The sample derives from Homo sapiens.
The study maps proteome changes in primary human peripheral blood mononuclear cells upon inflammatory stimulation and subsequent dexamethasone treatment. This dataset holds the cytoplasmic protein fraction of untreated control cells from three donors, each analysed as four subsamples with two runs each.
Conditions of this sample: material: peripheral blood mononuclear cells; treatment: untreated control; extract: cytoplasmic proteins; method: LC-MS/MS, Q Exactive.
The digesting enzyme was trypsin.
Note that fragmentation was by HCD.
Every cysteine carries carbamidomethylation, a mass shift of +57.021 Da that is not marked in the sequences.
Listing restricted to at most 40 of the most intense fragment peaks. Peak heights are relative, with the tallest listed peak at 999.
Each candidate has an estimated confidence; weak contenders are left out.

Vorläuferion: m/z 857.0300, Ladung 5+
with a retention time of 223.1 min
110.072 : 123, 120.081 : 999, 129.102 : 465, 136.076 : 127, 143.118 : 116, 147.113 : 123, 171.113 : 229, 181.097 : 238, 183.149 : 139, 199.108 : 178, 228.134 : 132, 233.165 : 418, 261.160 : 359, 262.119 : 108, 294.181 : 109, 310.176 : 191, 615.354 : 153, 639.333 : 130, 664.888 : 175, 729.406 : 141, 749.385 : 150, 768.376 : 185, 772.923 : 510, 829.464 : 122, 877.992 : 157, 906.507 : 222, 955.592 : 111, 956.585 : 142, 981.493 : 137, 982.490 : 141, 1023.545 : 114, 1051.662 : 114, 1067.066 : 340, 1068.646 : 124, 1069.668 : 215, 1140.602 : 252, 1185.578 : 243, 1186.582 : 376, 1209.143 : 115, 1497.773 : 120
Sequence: LFVGGLNFNTDEQALEDHFSSFGPISEVVVVKDRETQR via the M+1 peak
Confidence: uncertain, 45%
Not ruled out: LFVGGLN[+0.9840]FNTDEQALEDHFSSFGPISEVVVVKDRETQR (outside chance, 20%); LFVGGLNFN[+0.9840]TDEQALEDHFSSFGPISEVVVVKDRETQR (outside chance, 15%); LFVGGLNFNTDEQ[+0.9840]ALEDHFSSFGPISEVVVVKDRETQR (outside chance, 10%)
Protein: RNA-binding protein 3 (RBM3, P98179); Protein positions: 8-45; Species: Homo sapiens; Measured neutral mass: 4280.114 Da (M+1 peak)
Peak labels for the first candidate:
110.072,imm(H)
120.081,imm(F)
143.118,internal GL-28
171.113,internal GL
228.134,internal LN
233.165,a(2)
261.160,b(2)
262.119,internal NF
615.354,y(10)(2+)
664.888,y(11)(2+)
729.406,y(12)(2+)
772.923,y(13)(2+)
829.464,y(14)(2+)
877.992,y(15)(2+)
906.507,y(16)(2+)
1023.545,y(18)(2+)
1067.066,y(19)(2+)
1140.602,y(20)(2+)
1209.143,y(21)(2+)
Probable second peptide in the scan: LKLGEIVTTIPTIGFNVETVEYK/3 at m/z 855.48, with y(1) 147.113, y(2) 310.176, y(5) 639.333, y(6) 768.376, y(8) 981.493, y(10) 1185.578